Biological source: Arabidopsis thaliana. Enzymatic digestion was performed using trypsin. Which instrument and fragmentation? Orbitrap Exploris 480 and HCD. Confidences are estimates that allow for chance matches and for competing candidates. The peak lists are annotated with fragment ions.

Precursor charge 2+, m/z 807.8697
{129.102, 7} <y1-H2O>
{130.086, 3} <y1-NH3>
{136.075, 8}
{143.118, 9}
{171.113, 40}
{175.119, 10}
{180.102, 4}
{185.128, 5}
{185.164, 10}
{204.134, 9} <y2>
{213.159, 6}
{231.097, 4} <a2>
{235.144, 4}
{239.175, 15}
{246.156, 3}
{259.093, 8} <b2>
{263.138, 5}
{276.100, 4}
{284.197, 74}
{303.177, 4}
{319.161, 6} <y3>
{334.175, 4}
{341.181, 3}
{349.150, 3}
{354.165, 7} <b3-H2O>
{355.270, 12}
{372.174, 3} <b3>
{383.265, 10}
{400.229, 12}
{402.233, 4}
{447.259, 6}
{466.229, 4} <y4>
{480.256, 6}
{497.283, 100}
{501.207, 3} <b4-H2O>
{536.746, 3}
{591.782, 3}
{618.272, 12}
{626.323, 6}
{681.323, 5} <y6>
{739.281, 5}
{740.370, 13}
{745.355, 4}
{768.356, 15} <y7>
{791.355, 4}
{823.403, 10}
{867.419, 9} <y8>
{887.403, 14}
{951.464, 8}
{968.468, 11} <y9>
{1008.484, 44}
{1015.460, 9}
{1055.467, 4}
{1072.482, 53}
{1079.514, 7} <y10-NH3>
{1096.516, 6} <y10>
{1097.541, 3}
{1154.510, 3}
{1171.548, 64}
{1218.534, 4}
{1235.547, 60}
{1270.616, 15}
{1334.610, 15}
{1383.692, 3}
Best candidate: EELM[Oxidation]QTVSSQFDGK - good, 90%
Backbone bonds with an ion: 10 of 13; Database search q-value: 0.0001